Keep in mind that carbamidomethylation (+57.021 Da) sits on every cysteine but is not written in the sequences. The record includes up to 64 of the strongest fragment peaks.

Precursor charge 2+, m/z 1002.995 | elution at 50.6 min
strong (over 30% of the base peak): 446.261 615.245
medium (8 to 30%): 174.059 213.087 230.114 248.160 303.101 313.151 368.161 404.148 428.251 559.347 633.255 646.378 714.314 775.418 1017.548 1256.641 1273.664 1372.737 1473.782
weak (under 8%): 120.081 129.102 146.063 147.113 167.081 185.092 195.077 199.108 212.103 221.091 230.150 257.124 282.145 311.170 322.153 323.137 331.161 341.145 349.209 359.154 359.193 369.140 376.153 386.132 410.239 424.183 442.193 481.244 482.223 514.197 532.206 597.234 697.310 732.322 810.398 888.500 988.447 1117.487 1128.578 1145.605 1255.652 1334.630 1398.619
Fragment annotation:
* 129.10 = y1-H2O
* 146.06 = a1
* 147.11 = y1
* 174.06 = b1
* 199.11 = PT internal
* 212.10 = TQ-H2O internal
* 230.11 = TQ internal
* 230.15 = y2-H2O
* 248.16 = y2
* 257.12 = QQ internal
* 303.10 = b2
* 313.15 = TQT-H2O internal
* 331.16 = TQT internal
* 341.15 = ETQ-H2O internal
* 349.21 = y3
* 359.15 = ETQ internal
* 376.15 = a3
* 404.15 = b3
* 428.25 = y4-H2O
* 446.26 = y4
* 514.20 = b4-H2O
* 532.21 = b4
* 559.35 = y5
* 615.25 = b5-H2O
* 633.26 = b5
* 646.38 = y6
* 714.31 = b6-H2O
* 732.32 = b6
* 775.42 = y7
* 888.50 = y8
* 988.45 = b8
* 1017.55 = y9
* 1117.49 = b9
* 1128.58 = y10-NH3
* 1145.61 = y10
* 1255.65 = y11-H2O
* 1256.64 = y11-NH3
* 1273.66 = y11
* 1372.74 = y12
* 1473.78 = y13
Putative IDs: {"(ac)-METQTVQQELESLPTTK": "very strong"}
Modifications: acetylation on the N-terminus
Formula: C84H141N21O33S
Calculated mass: 2003.9721 Da
Share of listed intensity explained: 80%
Backbone bonds with an ion: 16 of 16
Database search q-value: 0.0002
Protein match: Beta-crystallin A3 (CRYBA1, P11843)
Location: 1-17
Precursor neutral mass: 2003.975 Da

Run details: In terms of species, the sample is from Bos taurus. Conditions of this sample: material: lens cortex (laser capture microdissected). Proteolysis was carried out with trypsin. The spectra come from Q Exactive Plus, and fragmentation was by HCD.